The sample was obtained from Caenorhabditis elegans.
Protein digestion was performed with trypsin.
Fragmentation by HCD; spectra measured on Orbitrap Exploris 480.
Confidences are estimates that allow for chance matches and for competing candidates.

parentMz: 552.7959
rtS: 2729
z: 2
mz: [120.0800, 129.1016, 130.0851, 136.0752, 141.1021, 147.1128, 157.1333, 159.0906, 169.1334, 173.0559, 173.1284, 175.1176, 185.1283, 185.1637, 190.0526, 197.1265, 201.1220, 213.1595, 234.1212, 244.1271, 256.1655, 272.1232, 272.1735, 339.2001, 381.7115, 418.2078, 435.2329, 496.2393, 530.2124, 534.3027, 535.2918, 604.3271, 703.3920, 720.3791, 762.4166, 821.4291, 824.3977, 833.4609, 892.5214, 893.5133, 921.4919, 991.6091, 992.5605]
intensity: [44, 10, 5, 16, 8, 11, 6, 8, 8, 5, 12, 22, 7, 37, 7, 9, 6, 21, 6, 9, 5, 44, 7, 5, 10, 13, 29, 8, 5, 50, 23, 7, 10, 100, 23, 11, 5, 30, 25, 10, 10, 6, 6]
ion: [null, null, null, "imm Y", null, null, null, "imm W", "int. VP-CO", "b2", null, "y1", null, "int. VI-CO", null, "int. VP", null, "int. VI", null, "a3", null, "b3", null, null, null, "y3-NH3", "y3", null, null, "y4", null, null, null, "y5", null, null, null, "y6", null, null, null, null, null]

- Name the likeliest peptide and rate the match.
  GDVIWVPYR
Reliability: very high

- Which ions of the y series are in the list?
  y1, y3, y4, y5 and y6.

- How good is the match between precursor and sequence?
  The calculated m/z equals 552.7955; accordingly, the error equals +0.8 ppm.

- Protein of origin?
  PWWP domain-containing protein (CELE_F43G9.4, Q93718), residues 15 to 23.

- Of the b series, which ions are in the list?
  b2 and b3.